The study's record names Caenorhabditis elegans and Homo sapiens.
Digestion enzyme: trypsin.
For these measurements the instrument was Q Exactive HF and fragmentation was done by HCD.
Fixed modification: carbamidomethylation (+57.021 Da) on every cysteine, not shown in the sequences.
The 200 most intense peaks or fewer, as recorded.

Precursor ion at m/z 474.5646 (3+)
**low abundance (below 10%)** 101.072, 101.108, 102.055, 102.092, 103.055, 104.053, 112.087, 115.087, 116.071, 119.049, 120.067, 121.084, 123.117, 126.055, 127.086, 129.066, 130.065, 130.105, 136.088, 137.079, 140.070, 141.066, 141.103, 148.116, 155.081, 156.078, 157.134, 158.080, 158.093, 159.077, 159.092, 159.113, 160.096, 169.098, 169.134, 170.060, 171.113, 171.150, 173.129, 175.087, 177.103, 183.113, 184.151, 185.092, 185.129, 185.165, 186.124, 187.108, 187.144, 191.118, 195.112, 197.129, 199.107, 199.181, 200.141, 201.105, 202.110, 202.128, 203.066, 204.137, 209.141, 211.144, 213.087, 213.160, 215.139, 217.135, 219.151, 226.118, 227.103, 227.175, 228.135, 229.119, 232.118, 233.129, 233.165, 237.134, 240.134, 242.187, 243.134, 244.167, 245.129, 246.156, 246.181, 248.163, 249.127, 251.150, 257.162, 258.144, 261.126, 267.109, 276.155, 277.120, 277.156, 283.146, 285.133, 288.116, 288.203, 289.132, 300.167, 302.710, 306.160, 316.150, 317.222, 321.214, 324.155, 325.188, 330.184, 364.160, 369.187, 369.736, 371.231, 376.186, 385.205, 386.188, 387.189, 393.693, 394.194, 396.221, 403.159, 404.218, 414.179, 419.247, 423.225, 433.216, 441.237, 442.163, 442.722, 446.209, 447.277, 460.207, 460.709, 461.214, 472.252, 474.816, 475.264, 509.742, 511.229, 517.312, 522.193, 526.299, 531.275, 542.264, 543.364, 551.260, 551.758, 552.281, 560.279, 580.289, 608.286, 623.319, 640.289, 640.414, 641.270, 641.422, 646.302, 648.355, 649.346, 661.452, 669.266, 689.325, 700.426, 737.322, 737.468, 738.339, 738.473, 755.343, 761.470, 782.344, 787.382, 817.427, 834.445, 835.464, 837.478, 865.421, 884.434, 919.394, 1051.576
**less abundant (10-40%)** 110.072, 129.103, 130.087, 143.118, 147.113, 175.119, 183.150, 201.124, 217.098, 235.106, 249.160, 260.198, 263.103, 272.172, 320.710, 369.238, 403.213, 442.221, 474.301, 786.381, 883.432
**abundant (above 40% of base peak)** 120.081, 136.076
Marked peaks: y1 at 147.113; y2 at 276.155; y3 at 423.225; y4 at 560.279; y5 at 689.325; y6 at 786.381; y6^2+ at 393.693; y7 at 883.432; y7^2+ at 442.221; y9^2+ at 580.289; b2 at 263.103; b3 at 376.186; y1-H2O at 129.103; y1-NH3 at 130.087; y2-H2O at 258.144; y7-H2O at 865.421; y7-H2O^2+ at 433.216; a2 at 235.106; internal-PPE at 324.155; internal-PEH at 364.160; internal-EHF at 414.179; internal-PPEH at 461.214; internal-PEHF at 511.229; internal-PPEHF at 608.286; internal-PPEHFE at 737.322; imm. K at 101.108; imm. E at 102.055; imm. H at 110.072; imm. F at 120.081; imm. Y at 136.076; imm. F 13C at 121.084; y1-H2O 13C at 130.105; imm. Y 13C at 137.079; y1 13C at 148.116; y6^2+ 13C at 394.194; y7^2+ 13C at 442.722; y6 13C at 787.382; y7 13C at 884.434
Suggested sequence: FDLYPPEHFEK (very strong, 99%)
Mods: none
Formula: C69H92N14O19
Calculated mass: 1420.6663 Da
Error: +4.0 ppm
Intensity explained: 39%
Protein match: thiosulfate sulfurtransferase (mpst-3, H9G340)
Protein positions: 128-138
Species: Caenorhabditis elegans
Order taken from the database: F1-D2
Further peaks fit a co-eluting peptide: VASLDVHPTIELK (3+, m/z 474.61): b2 at 171.113; y2 at 260.198; b4 at 371.231; y6 at 700.426; y7 at 837.478; y9 at 1051.576